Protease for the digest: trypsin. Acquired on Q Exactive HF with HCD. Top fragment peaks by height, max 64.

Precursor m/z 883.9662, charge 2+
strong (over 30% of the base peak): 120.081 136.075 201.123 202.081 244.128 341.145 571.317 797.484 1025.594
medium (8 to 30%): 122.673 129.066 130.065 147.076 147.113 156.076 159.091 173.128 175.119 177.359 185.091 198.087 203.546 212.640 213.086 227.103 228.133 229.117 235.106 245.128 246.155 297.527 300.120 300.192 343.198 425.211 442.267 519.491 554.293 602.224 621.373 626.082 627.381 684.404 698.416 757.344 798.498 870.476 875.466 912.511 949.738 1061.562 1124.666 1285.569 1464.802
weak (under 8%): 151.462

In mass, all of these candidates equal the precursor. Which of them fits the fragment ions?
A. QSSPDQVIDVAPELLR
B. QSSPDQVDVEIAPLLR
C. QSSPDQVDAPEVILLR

A (QSSPDQVIDVAPELLR). The number of matched b and y ions is 8 for A, 4 for B and 4 for C.

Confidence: 0.99
Peak labels:
175.119: y(1)
198.087: b(2)-H2O
300.120: int SPD
341.145: int PDQ
627.381: y(5)
698.416: y(6)
797.484: y(7)
912.511: y(8)
1025.594: y(9)
1124.666: y(10)
1464.802: y(13)